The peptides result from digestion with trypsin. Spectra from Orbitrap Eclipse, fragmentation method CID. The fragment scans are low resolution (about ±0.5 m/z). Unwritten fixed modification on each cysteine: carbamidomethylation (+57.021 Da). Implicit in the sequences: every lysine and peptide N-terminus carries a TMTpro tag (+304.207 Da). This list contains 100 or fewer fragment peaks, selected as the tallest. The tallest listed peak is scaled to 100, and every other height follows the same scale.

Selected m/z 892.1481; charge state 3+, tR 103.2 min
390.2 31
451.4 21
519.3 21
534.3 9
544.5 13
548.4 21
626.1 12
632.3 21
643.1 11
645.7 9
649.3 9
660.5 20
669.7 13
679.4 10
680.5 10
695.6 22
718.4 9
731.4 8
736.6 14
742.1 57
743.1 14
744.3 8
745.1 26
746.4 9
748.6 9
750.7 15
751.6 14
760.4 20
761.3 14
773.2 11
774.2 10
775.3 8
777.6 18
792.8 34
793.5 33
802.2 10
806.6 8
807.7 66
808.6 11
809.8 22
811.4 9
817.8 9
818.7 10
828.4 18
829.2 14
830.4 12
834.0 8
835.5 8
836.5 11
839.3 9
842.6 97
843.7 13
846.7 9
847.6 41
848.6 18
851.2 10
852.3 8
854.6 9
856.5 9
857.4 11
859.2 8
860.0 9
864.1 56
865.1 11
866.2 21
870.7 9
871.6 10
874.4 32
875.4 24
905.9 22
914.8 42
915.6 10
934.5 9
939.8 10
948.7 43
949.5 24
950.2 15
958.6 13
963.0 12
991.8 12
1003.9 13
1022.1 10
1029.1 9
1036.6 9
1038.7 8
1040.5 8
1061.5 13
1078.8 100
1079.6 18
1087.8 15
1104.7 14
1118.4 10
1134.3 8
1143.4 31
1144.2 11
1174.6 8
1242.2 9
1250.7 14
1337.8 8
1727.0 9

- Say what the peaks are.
  1078.8 [b16^2+] | 807.7 [b11^2+] | 742.1 [b10-H2O^2+] | 864.1 [b12^2+] | 948.7 [y8] | 914.8 [b13^2+] | 847.6 [y7] | 1143.4 [b17^2+] | 390.2 [y3] | 949.5 [y8 isotope] | 519.3 [y4] | 632.3 [y5] | 760.4 [y6] | 848.6 [y7 isotope] | 1087.8 [b7] | 1250.7 [b8 or b19^2+] | 1061.5 [y9] | 958.6 [b6] | 1022.1 [b15^2+] | 1727.0 [b12] | 1134.3 [b17-H2O^2+] | 1337.8 [y11 or b9] | 859.2 [y14^2+] | 1174.6 [y10]

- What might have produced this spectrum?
  IDALQLEYSYLLTSQLESQR
Confidence: 0.99
Also possible: n/a

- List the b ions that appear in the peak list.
  b6, b7, b11, b12, b13, b15, b16 and b17.

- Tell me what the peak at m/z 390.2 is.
  The peak at m/z 390.2 is y3: the last 3 residues (SQR), charge 1+.

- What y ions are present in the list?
  y3, y4, y5, y6, y7, y8, y9, y10 and y14.

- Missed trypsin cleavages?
  None were missed.